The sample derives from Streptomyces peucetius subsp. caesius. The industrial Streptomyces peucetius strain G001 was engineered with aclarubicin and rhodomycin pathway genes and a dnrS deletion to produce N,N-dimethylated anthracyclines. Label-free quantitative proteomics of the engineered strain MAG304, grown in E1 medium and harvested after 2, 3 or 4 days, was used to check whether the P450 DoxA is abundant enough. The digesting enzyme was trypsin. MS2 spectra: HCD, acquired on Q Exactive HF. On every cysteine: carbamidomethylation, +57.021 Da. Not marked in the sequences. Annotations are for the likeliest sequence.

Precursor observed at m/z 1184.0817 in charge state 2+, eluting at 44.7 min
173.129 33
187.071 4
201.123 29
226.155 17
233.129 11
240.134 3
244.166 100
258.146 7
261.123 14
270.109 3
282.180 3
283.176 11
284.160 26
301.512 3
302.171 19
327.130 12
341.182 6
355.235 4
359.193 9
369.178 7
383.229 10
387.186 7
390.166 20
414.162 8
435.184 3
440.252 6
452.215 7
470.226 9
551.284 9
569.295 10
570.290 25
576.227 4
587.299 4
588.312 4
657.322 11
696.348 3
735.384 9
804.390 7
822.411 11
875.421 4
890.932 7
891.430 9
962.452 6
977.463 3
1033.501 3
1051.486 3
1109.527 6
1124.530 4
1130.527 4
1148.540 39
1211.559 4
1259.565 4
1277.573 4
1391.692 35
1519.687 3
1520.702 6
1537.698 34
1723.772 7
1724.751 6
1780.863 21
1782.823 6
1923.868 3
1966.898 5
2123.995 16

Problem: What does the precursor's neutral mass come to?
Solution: From (m/z − 1.00728) × 2 we get 2366.149 Da.

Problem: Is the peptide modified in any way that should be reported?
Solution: No reportable modification.

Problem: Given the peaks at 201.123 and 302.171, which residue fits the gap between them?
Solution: gap=101.048; residue=threonine (T); residue mass=101.048

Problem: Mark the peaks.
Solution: 244.166 y2 | 359.193 y3 | 570.290 y5 | 657.322 y6 | 804.390 y7 | 875.421 y8 | 962.452 y9 | 1109.527 y10 | 1391.692 y13 | 696.348 y13^2 | 1780.863 y16 | 890.932 y16^2 | 1966.898 y18 | 1033.501 y19^2 | 201.123 b2 | 302.171 b3 | 587.299 b6 | 1130.527 b11 | 2123.995 b20 | 226.155 y2-H2O | 341.182 y3-H2O | 284.160 b3-H2O | 383.229 b4-H2O | 440.252 b5-H2O | 569.295 b6-H2O | 173.129 a2 | 187.071 internal GE | 233.129 internal PY-CO | 240.134 internal TVG-H2O | 258.146 internal TVG | 261.123 internal PY | 283.176 internal PGK | 327.130 internal PND | 387.186 internal TVGE | 390.166 internal EPY | 414.162 internal SPND | 588.312 internal PGKFSA | 891.430 y16^2 isotope

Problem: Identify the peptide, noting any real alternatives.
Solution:
- TVTVGEPYEPGKFSAFSPNDPK (0.99)

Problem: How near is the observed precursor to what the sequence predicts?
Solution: The mass error is +2.5 ppm, as the calculated m/z is 1184.0788.

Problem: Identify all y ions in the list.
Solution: y2, y3, y5, y6, y7, y8, y9, y10, y13, y16, y18 and y19.

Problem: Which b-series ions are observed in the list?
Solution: b2, b3, b6, b11 and b20.